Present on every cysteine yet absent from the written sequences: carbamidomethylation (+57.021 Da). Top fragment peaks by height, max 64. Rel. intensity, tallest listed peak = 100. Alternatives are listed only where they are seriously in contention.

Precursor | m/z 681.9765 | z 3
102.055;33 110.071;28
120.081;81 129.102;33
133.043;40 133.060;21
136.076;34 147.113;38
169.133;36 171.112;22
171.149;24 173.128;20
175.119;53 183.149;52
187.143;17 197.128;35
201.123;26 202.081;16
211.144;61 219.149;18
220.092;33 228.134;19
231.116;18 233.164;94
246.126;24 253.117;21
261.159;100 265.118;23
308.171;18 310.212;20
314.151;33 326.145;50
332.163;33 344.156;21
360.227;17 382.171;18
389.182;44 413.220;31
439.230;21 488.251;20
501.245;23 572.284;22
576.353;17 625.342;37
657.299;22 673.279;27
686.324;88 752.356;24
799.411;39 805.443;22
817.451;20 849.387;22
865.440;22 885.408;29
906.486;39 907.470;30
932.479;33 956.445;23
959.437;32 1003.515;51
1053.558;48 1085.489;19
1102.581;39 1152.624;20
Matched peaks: 102.06 [imm. E]; 110.07 [imm. H]; 133.04 [imm. C(cam)]; 136.08 [imm. Y]; 171.11 [b2]; 175.12 [y1]; 308.17 [b3]; 501.25 [y3]; 572.28 [y4]; 657.30 [b6]; 686.32 [y5]; 799.41 [y6]; 885.41 [b8]; 956.45 [b9]; 959.44 [y7]; 1085.49 [b10]
Sequence: VAHYGELDAECINAYYR
Match confidence: 0.99
Other possibilities: none
Molecular formula: C90H130N24O29S; Calculated monoisotopic mass: 2042.9156 Da; Precursor mass error: -3.9 ppm; Intensity explained: 25%; Stretches of unproven order: V1-A2, Y4-E6, L7-D8

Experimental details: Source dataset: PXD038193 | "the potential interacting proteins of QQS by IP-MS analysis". Sample from Arabidopsis thaliana. Anthers at flower stages 12-15 were collected; proteins were immunoprecipitated via the FLAG or GFP tag and analysed by LC-MS/MS on an LTQ instrument. Sample conditions: material: anthers; time: flower stage 12-15; genotype: wild type; extract: anti-FLAG immunoprecipitation. Peptides were produced with trypsin as the protease. Fragmentation by HCD; spectra measured on LTQ.